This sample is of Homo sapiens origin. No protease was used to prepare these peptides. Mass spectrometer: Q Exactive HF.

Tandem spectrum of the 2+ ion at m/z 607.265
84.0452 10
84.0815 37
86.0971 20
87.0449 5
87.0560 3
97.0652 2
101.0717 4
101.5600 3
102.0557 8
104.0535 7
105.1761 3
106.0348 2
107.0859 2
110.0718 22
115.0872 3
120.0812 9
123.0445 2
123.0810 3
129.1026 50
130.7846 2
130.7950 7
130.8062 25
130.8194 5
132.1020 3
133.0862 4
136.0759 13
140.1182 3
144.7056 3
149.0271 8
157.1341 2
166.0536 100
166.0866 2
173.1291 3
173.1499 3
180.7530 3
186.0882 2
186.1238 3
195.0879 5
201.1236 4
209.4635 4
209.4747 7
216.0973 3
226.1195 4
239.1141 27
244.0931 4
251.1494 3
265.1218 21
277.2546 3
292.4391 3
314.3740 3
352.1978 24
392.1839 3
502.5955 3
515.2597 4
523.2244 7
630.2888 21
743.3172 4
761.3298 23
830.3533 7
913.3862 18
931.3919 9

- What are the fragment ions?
  166.0536 = y(1) +M(+15.99), 265.1218 = y(2) +V, 239.1141 = b(2) +TH, 352.1978 = b(3) +I, 515.2597 = b(4) +Y, 630.2888 = b(5) +D, 761.3298 = b(6) +M, 102.0557 = y(1)-64, 201.1236 = y(2)-64, 743.3172 = b(6)-18, 830.3533 = b(7)-18, 931.3919 = b(8)-18, 251.1494 = int HI, 392.1839 = int IYD, 523.2244 = int IYDM, 86.0971 = immonium L/I, 104.0535 = immonium M, 110.0718 = immonium H, 136.0759 = immonium Y

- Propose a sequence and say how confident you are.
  {"THIYDMSTVM(+15.99)": 0.99}

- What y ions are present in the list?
  y1 and y2.

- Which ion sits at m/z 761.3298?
  m/z 761.3298, ion b(6), the first 6 residues (THIYDM), charge 1+.

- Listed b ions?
  b2, b3, b4, b5 and b6.

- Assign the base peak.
  The peak at m/z 166.0536 is assigned to y(1), which represents the last residue (M), charge 1+.